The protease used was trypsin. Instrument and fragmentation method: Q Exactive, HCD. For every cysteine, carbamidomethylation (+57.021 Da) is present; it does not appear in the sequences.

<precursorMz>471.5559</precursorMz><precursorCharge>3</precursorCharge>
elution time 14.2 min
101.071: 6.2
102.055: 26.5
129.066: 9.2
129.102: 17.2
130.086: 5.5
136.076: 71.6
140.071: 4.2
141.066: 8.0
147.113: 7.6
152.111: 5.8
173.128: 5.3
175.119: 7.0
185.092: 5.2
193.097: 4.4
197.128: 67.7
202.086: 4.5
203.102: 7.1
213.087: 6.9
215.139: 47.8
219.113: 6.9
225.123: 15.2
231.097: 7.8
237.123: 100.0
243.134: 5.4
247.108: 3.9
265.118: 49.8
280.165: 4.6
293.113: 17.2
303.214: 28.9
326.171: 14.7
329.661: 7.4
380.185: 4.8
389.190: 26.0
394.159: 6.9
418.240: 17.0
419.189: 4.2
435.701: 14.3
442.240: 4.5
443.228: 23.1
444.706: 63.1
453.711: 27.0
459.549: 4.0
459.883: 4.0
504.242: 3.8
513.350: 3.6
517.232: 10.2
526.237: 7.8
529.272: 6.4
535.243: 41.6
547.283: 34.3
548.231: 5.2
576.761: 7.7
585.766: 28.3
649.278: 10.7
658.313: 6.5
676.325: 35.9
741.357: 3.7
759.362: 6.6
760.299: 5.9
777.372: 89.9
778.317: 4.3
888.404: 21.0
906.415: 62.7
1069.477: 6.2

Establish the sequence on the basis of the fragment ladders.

The uncharged mass of the precursor at m/z 471.5559 (3+) is 1411.646 Da.

For the y series, read from the C-terminus and start from water plus a proton (19.018):
y1 147.113: +128.095 = K
y2 303.214: +156.101 = R
y3 418.240: +115.026 = D
y4 547.283: +129.043 = E
y5 676.325: +129.042 = E
y6 777.372: +101.047 = T
y7 906.415: +129.043 = maybe E
y8 1069.477: +163.062 = Y
From: last y ion; to: whole peptide (MH+); difference: 343.18 = an unassigned stretch

Partial sequence: <343.18>Y<129.043>TEEDRK.

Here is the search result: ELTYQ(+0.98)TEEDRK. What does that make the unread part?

- ELT: calculated 343.174, observed 343.18
- Q(+0.98): calculated 129.043, observed 129.043
Calculated mass 1411.647 Da; observed 1411.646 Da.

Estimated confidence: 99%
Identified fragments:
102.055 → a1
129.102 → y1-H2O
130.086 → y1-NH3
136.076 → imm(Y)
147.113 → y1
152.111 → y2(2+)
203.102 → internal Q(+0.98)T-CO
213.087 → internal Q(+0.98)T-H2O
215.139 → a2
225.123 → b2-H2O
231.097 → internal Q(+0.98)T
237.123 → internal TY-CO
243.134 → b2
247.108 → internal TY-H2O
265.118 → internal TY
293.113 → internal YQ(+0.98)
303.214 → y2
326.171 → b3-H2O
329.661 → y5-H2O(2+)
380.185 → y6-H2O(2+)
389.190 → y6(2+)
394.159 → internal TYQ(+0.98)
418.240 → y3
444.706 → y7-H2O(2+)
453.711 → y7(2+)
526.237 → y8-H2O(2+)
529.272 → y4-H2O
535.243 → y8(2+)
547.283 → y4
576.761 → y9-H2O(2+)
585.766 → y9(2+)
658.313 → y5-H2O
676.325 → y5
759.362 → y6-H2O
777.372 → y6
888.404 → y7-H2O
906.415 → y7
1069.477 → y8